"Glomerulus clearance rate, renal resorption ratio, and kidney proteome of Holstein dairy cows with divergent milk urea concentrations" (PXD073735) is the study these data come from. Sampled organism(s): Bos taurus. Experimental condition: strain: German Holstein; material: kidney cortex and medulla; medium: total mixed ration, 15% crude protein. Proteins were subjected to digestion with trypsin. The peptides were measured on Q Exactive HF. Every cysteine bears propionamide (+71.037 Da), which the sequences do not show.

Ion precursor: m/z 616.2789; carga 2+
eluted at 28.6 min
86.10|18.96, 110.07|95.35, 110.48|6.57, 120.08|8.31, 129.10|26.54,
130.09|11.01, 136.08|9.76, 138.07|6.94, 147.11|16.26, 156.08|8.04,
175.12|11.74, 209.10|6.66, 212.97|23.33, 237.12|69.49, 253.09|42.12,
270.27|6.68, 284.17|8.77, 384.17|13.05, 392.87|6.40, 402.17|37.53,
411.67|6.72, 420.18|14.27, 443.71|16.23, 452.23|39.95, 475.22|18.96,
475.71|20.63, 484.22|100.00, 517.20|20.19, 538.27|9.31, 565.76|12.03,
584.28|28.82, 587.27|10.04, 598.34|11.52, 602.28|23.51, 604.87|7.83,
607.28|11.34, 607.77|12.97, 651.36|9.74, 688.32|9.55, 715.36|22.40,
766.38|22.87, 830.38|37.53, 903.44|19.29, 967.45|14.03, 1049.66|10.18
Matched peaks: {"y1": 147.11, "y2": 284.17, "y5": 602.28, "y6": 715.36, "y7": 830.38, "y8": 967.45, "y8^2": 484.22, "y9^2": 565.76, "b3": 402.17, "b4": 517.20, "y1-18": 129.10, "y1-17": 130.09, "y5-64": 538.27, "y6-64": 651.36, "y7-64": 766.38, "y8-64": 903.44, "y8-64^2": 452.23, "y8-18^2": 475.22, "y8-17^2": 475.71, "b3-18": 384.17, "a2": 237.12, "parent-64^2": 584.28, "parent-18^2": 607.28, "parent-17^2": 607.77, "HD internal": 253.09, "imm. L/I": 86.10, "imm. H": 110.07, "imm. Y": 136.08}
Proposed sequence: TYHDIGM[+15.9949]NHK (confidence 99%)
Theoretical neutral mass: 1230.5452 Da; Matched intensity: 82%; Bond coverage: 7 of 9; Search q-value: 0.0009; Source protein: Protein NDRG1 (NDRG1, Q3SYX0); Location: 61-70; Taxon: Bos taurus; Measured neutral mass: 1230.543 Da; Termini: one end was not made by the enzyme; Order taken from the database: G6-N8